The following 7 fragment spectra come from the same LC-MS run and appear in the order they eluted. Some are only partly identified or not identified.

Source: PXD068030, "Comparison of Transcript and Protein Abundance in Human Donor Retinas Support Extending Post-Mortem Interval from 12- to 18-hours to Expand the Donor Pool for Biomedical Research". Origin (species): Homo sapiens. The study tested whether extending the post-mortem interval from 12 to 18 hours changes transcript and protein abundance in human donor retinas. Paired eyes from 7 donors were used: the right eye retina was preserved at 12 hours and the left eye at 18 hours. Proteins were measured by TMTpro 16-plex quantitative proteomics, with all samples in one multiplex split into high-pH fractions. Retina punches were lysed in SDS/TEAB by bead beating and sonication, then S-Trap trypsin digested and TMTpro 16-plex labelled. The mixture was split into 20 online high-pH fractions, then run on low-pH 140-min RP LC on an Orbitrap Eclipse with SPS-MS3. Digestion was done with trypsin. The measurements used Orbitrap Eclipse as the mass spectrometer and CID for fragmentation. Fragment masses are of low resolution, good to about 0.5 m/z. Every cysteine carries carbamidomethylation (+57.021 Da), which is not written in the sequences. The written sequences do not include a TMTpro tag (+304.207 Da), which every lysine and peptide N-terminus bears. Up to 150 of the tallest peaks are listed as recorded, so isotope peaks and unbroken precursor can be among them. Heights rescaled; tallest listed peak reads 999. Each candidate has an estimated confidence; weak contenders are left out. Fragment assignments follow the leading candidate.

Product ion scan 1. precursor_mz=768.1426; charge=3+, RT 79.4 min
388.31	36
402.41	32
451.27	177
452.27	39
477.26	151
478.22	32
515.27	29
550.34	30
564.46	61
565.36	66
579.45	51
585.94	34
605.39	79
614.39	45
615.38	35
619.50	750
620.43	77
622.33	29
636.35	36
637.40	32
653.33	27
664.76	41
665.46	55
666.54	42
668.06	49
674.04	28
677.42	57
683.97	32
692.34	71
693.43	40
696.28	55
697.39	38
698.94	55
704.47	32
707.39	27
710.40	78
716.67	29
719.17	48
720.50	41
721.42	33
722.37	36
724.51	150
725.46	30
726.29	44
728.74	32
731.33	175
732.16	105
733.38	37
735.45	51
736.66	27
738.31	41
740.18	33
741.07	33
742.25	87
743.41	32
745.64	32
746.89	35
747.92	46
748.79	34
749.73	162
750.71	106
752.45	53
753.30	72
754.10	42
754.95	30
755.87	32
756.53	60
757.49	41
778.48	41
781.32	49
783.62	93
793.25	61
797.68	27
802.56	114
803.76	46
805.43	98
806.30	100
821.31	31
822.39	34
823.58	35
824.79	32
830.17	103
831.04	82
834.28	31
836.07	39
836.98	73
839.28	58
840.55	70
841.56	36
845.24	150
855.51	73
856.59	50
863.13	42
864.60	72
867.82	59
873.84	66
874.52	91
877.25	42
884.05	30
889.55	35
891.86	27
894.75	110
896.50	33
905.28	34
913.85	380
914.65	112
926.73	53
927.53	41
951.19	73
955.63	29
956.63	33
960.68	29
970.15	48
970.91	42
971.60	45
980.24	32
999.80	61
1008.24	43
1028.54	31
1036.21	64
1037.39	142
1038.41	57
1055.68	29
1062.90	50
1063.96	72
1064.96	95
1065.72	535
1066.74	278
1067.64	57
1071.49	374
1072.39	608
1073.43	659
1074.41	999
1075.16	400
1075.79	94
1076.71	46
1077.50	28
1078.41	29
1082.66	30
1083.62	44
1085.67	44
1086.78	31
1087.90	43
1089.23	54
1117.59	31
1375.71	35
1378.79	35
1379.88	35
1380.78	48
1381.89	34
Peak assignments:
  515.27 y4
  614.39 y5
  742.25 y6
  855.51 y7
  1065.72 y9
  749.73 y10^2+
  806.30 y11^2+
  913.85 y13^2+
  477.26 b2
  692.34 b4
  805.43 b5
  619.50 b6^2+
  845.24 b10^2+
  894.75 b11^2+
  1064.96 b14^2+
  724.51 b8^2+ or y6-H2O
  478.22 b2 M+1
  693.43 b4 M+1
  743.41 y6 M+1
  856.59 y7 M+1
  1066.74 y9 M+1
First choice: GDTNIKPILQVINIR (secure)
Modifications: only the fixed ones
Calculated monoisotopic mass: 2301.4029 Da
Residues whose order the peaks leave open: G1-D2, T3-N4, P7-I8, I12-I14

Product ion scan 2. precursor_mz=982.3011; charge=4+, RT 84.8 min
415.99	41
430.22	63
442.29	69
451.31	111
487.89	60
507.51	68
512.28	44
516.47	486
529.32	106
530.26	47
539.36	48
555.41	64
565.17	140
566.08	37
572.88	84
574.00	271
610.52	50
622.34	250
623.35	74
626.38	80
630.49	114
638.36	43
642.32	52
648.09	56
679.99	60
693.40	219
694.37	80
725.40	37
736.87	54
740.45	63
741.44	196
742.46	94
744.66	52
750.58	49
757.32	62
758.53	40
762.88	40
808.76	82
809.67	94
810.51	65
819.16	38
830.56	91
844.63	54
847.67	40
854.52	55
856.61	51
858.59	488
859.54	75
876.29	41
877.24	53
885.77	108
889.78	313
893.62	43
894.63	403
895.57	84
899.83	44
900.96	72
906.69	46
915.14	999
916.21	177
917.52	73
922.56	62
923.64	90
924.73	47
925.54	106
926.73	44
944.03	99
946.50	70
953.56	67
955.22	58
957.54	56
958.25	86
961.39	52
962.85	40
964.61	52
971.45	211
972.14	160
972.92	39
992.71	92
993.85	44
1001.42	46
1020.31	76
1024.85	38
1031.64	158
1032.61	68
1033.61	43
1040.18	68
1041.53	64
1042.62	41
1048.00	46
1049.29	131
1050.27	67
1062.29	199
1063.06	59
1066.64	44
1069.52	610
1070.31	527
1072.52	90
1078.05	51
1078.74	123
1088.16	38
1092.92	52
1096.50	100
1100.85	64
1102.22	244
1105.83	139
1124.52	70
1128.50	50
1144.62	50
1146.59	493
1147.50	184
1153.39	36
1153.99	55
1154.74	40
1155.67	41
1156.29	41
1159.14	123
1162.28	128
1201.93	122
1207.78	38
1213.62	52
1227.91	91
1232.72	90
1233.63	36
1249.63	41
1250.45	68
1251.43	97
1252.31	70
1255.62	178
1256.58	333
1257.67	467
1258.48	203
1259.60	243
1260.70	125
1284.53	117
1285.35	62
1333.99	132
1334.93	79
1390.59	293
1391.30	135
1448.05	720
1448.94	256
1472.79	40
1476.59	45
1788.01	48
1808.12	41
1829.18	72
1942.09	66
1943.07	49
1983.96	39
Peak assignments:
  451.31 y1
  1259.60 y8
  1808.12 y13
  1284.53 y20^2+
  830.56 b5
  1257.67 b9
  1333.99 b22^2+
  889.78 b22^3+
  725.40 b4-H2O
  630.49 b3 or y8^2+
  1258.48 b9 M+1
  1260.70 y8 M+1
First choice: EPVISAVEQTAQRTTTTAVHIQPAQEQVRK picked at isotope +1 (favoured)

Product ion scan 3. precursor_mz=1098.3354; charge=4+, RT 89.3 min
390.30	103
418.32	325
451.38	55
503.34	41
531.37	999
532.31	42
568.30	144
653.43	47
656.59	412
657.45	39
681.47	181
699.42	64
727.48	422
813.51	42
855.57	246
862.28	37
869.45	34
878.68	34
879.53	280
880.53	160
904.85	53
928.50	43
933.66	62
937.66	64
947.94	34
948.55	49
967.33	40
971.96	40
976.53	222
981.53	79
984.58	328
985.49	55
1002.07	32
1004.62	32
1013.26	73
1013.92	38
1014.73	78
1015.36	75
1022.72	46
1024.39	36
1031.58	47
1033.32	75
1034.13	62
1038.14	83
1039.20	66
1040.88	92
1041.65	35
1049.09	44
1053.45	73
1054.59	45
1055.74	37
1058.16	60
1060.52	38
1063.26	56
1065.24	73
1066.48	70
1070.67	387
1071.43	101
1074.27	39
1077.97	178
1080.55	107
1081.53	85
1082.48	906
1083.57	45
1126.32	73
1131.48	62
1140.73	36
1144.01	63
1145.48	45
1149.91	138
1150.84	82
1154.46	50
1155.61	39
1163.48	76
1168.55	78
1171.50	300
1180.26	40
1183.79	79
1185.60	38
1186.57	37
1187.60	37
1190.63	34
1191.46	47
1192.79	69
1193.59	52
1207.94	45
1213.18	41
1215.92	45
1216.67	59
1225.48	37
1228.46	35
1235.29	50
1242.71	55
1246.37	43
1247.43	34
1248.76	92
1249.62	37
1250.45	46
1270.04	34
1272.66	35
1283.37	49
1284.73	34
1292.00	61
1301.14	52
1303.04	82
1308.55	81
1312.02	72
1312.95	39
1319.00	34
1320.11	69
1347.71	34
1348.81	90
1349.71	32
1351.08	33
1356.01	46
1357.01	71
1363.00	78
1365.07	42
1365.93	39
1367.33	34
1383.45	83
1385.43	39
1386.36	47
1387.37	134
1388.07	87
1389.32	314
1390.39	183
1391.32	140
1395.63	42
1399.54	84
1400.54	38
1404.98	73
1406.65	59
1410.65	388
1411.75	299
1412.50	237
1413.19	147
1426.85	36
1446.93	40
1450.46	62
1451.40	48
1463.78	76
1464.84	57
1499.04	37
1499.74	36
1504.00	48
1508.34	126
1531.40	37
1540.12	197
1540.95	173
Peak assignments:
  451.38 y1
  653.43 y3
  879.53 y5
  656.59 y6^2+
  1426.85 y7
  1399.54 y16^2+
  976.53 y17^3+
  813.51 b4
  1348.81 b9
  1540.12 b21^2+
  880.53 y5 M+1
  1349.71 b9 M+1
First choice: TLM(+15.99)FGSYLDDEKNWGLSFYADKPETTK picked at isotope +1 (favoured) or TLM(+15.99)FGSYLDDEKN(+0.98)WGLSFYADKPETTK (outside chance)
A deamidated peptide is hard to tell from a heavier isotope of the unmodified one.

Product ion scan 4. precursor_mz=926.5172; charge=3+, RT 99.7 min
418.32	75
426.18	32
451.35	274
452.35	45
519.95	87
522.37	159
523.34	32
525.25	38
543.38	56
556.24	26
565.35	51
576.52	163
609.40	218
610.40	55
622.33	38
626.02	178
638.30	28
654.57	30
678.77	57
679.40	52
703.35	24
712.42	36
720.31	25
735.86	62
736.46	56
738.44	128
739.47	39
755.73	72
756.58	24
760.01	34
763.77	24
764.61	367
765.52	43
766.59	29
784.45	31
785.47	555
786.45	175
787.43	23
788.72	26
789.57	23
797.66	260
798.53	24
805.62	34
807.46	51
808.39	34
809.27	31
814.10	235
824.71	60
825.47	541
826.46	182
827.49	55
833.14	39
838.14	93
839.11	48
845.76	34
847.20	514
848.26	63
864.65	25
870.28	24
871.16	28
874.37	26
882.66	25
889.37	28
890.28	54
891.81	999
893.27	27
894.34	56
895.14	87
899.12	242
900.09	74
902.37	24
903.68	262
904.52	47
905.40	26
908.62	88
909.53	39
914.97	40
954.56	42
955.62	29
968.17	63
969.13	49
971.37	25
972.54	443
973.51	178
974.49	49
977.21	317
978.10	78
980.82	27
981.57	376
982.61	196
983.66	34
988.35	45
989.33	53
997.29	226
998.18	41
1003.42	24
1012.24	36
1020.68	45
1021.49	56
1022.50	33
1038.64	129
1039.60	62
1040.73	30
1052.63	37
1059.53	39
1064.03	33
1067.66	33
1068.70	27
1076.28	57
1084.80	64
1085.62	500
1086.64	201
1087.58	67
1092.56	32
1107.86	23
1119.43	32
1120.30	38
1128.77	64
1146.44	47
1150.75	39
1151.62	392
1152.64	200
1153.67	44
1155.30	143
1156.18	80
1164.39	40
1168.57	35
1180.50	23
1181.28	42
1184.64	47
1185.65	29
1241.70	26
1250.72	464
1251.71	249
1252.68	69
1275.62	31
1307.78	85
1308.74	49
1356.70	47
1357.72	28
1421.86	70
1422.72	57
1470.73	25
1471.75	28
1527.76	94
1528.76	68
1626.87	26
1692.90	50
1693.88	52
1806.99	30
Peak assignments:
  451.35 y1
  522.37 y2
  609.40 y3
  738.44 y4
  825.47 y5
  972.54 y6
  1085.62 y7
  1184.64 y8
  1241.70 y9
  1356.70 y10
  1470.73 y11
  735.86 y11^2+
  1527.76 y12
  764.61 y12^2+
  1626.87 y13
  814.10 y13^2+
  899.12 y15^2+
  997.29 y17^2+
  418.32 b1
  565.35 b2
  622.33 b3
  785.47 b4
  981.57 b6
  1038.64 b7
  519.95 b7^2+
  1151.62 b8
  576.52 b8^2+
  1250.72 b9
  626.02 b9^2+
  1307.78 b10
  1421.86 b11
  797.66 b13^2+
  1692.90 b14
  847.20 b14^2+
  903.68 b15^2+
  977.21 b16^2+
  807.46 y5-H2O
  954.56 y6-H2O
  1067.66 y7-H2O
  838.14 b14-H2O^2+
  1155.30 b20-H2O^2+
  452.35 y1 M+1
  523.34 y2 M+1
  610.40 y3 M+1
  739.47 y4 M+1
  786.45 b4 M+1
  808.39 y5-H2O M+1
  826.46 y5 M+1
  955.62 y6-H2O M+1
  973.51 y6 M+1
  982.61 b6 M+1
  1039.60 b7 M+1
  1068.70 y7-H2O M+1
  1086.64 y7 M+1
  1152.64 b8 M+1
  1185.65 y8 M+1
  1251.71 b9 M+1
  1308.74 b10 M+1
  1357.72 y10 M+1
  1422.72 b11 M+1
  1471.75 y11 M+1
  1528.76 y12 M+1
  1693.88 b14 M+1
First choice: IFGYPVGIVGNN(+0.98)GVLFSESAK (probable)
Modifications: deamidation on N12
Calculated monoisotopic mass: 2776.5297 Da
Residues whose order the peaks leave open: P5-V6

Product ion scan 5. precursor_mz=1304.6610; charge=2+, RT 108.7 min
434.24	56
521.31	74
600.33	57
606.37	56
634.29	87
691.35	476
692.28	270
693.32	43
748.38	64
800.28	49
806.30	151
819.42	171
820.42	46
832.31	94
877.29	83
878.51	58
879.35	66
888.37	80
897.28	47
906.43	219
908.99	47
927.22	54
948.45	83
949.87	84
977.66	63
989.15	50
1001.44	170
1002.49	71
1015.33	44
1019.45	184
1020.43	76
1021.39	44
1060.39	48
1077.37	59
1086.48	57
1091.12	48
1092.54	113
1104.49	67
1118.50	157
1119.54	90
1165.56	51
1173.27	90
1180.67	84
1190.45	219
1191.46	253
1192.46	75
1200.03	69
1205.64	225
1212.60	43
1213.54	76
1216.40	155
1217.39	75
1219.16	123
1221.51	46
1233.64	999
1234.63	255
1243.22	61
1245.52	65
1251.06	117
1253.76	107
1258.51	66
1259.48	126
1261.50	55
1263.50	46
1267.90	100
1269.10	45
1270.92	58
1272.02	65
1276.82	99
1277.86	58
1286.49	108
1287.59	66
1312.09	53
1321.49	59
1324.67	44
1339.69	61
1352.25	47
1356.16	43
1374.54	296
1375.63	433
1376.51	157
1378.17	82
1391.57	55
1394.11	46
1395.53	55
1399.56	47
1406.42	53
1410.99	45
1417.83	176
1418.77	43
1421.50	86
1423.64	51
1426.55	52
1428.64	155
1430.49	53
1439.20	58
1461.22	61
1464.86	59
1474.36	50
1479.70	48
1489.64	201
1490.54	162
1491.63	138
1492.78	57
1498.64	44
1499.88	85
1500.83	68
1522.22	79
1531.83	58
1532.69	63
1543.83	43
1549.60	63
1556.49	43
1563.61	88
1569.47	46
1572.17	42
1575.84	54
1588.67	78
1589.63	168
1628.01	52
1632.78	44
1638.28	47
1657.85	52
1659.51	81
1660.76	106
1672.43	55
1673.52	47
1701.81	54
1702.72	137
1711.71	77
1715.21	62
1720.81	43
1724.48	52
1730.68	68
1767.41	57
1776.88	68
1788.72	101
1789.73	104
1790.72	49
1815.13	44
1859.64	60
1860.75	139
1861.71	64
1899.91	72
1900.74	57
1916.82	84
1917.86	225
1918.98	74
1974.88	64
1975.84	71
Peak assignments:
  691.35 y5
  806.30 y6
  877.29 y7
  948.45 y8
  1077.37 y9
  1191.46 y10
  1375.63 y12
  1589.63 y14
  1702.72 y15
  1860.75 y17
  1974.88 y18
  434.24 b1
  521.31 b2
  634.29 b3
  748.38 b4
  819.42 b5
  906.43 b6
  1019.45 b7
  1118.50 b8
  1233.64 b9
  1417.83 b11
  1531.83 b12
  1660.76 b13
  1917.86 b16
  1060.39 y9-NH3
  888.37 b6-H2O
  1001.44 b7-H2O
  1216.40 b9-NH3
  1899.91 b16-H2O
  606.37 a3
  1205.64 a9
  1286.49 y11-H2O or b10-H2O
  692.28 y5 M+1
  820.42 b5 M+1
  1020.43 b7 M+1
  1119.54 b8 M+1
  1192.46 y10 M+1
  1217.39 b9-NH3 M+1
  1234.63 b9 M+1
  1376.51 y12 M+1
  1418.77 b11 M+1
  1532.69 b12 M+1
  1861.71 y17 M+1
  1900.74 b16-H2O M+1
  1918.98 b16 M+1
  1975.84 y18 M+1
First choice: ESLNASIVDAINQ(+0.98)AADCWGIR (favoured) or ESLNASIVDAIN(+0.98)QAADCWGIR (outside chance) or ESLNASIVDAINQAADCWGIR picked at isotope +1 (outside chance)
A deamidated peptide is hard to tell from a heavier isotope of the unmodified one.

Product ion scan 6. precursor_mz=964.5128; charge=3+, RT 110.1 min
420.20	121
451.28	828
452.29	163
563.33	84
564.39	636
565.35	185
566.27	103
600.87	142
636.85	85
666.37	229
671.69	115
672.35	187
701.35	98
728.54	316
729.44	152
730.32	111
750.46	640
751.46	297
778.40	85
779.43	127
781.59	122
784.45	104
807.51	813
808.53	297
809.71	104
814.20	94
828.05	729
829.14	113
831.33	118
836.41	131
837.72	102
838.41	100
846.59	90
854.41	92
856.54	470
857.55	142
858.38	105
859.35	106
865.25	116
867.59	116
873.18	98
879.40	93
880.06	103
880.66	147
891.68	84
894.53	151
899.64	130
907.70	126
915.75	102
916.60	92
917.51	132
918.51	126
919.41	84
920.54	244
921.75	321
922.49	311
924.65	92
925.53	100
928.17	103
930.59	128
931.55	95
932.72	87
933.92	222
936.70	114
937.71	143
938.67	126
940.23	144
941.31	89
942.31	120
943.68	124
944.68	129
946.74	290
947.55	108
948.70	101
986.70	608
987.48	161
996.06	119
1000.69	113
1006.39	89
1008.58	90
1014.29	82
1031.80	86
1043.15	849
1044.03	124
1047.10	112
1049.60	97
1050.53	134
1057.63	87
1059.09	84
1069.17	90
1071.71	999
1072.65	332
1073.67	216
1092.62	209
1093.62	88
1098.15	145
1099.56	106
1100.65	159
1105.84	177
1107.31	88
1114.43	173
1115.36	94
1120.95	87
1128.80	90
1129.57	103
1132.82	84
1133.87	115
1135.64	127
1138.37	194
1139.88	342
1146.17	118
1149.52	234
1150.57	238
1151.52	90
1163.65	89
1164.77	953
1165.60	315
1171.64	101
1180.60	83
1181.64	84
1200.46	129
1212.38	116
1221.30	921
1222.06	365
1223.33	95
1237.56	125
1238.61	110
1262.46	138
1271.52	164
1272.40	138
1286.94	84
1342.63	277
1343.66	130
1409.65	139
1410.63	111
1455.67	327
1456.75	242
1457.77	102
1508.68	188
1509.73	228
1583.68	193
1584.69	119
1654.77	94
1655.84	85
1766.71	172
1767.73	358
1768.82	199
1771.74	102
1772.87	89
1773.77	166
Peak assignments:
  451.28 y1
  564.39 y2
  750.46 y3
  807.51 y4
  920.54 y5
  1049.60 y6
  1180.60 y7
  846.59 y13^2+
  563.33 b2
  838.41 b4
  1129.57 b6
  1200.46 b7
  1271.52 b8
  1342.63 b9
  1455.67 b10
  728.54 b10^2+
  1583.68 b11
  1654.77 b12
  828.05 b12^2+
  856.54 b13^2+
  921.75 b14^2+
  986.70 b15^2+
  1043.15 b16^2+
  1071.71 b17^2+
  1164.77 b18^2+
  1221.30 b19^2+
  1163.65 y7-NH3
  452.29 y1 M+1
  565.35 y2 M+1
  751.46 y3 M+1
  808.53 y4 M+1
  1272.40 b8 M+1
  1343.66 b9 M+1
  1456.75 b10 M+1
  1584.69 b11 M+1
  1655.84 b12 M+1
First choice: EEFQQYAAALQAGMEIGWLK (secure)
Modifications: only the fixed ones
Calculated monoisotopic mass: 2890.5184 Da
Residues whose order the peaks leave open: E1-E2, F3-Q4, Q5-Y6

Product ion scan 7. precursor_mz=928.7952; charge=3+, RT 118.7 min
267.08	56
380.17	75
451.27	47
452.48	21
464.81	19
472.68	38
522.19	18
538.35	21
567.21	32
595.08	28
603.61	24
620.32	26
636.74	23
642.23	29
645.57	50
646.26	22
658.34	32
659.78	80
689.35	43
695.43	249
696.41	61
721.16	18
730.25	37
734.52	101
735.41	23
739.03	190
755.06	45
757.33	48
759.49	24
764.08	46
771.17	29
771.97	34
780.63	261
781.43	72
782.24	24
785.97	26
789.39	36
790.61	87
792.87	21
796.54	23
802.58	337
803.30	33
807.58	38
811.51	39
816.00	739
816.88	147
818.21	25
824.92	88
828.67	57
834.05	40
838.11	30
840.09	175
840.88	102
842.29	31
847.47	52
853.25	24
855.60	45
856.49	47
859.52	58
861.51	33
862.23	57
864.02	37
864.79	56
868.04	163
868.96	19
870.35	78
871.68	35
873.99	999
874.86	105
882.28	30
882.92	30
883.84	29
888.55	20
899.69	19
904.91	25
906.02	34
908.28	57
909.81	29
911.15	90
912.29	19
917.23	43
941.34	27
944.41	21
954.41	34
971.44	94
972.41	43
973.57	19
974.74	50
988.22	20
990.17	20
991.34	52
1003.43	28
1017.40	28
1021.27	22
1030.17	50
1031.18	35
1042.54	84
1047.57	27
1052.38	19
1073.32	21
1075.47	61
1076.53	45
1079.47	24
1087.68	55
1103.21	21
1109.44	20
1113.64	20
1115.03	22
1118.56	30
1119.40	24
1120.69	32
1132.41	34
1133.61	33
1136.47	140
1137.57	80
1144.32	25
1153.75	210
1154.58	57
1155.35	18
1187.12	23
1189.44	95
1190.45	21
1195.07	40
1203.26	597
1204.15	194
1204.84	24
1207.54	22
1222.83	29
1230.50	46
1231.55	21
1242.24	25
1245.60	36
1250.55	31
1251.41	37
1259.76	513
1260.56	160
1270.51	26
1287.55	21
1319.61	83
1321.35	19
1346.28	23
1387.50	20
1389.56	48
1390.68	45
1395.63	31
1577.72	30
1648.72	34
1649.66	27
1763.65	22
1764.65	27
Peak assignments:
  267.08 y2
  380.17 y3
  811.51 y7
  1136.47 y10
  1207.54 y11
  1395.63 y13
  620.32 b2
  734.52 b3
  944.41 b5
  1075.47 b6
  659.78 b8^2+
  1389.56 b9
  695.43 b9^2+
  739.03 b10^2+
  1577.72 b11
  1648.72 b12
  824.92 b12^2+
  1153.75 b18^2+
  1203.26 b19^2+
  1259.76 b20^2+
  1118.56 y10-H2O
  780.63 b11-H2O^2+
  816.00 b12-H2O^2+
  735.41 b3 M+1
  1076.53 b6 M+1
  1119.40 y10-H2O M+1
  1137.57 y10 M+1
  1390.68 b9 M+1
  1649.66 b12 M+1
First choice: WENPLMGWASTADPLSNMVLTF (probable)
Modifications: only the fixed ones
Calculated monoisotopic mass: 2783.3623 Da
Residues whose order the peaks leave open: W1-E2, P4-L5, G7-W8, D13-L15, S16-M18, T21-F22